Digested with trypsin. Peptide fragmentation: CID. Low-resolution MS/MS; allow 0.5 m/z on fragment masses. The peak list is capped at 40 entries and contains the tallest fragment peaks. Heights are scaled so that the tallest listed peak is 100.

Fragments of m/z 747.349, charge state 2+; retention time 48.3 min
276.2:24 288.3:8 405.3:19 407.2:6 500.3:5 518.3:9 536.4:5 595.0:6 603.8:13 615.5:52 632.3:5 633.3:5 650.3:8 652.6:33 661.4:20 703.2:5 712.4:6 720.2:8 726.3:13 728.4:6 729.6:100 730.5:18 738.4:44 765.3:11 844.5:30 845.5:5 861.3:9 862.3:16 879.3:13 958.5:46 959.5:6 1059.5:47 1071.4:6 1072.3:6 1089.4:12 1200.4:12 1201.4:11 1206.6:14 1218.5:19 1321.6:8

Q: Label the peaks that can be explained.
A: y2 +TR 276.2; y3 +E 405.3; y5 +PL 615.5; y6 +N 729.6; y7 +D 844.5; y8 +N 958.5; y9 +T 1059.5; y10 +F 1206.6; y10(2+) 603.8; y11 +D 1321.6; y11(2+) 661.4; b3 +TAD 288.3; b5 +FT 536.4; b6 +N 650.3; b7 +D 765.3; b8 +N 879.3; b10 +PL 1089.4; b11 +E 1218.5; y4-18 500.3; y6-17 712.4; y10-18(2+) 595.0; y11-18(2+) 652.6; b6-18 632.3; b6-17 633.3; b8-18 861.3; b8-17 862.3; b10-18 1071.4; b11-18 1200.4; a4 407.2; y4 or b5-18 518.3; parent-18(2+) 738.4; y6 isotope 730.5; y7 isotope 845.5; b11-18 isotope 1201.4

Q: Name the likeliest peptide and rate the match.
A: TADFTNDNPLETR
Conf.: almost certain, 99%

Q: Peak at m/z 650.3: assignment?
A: m/z: 650.3 | Ion: b6 | Description: the first 6 residues (TADFTN), charge 1+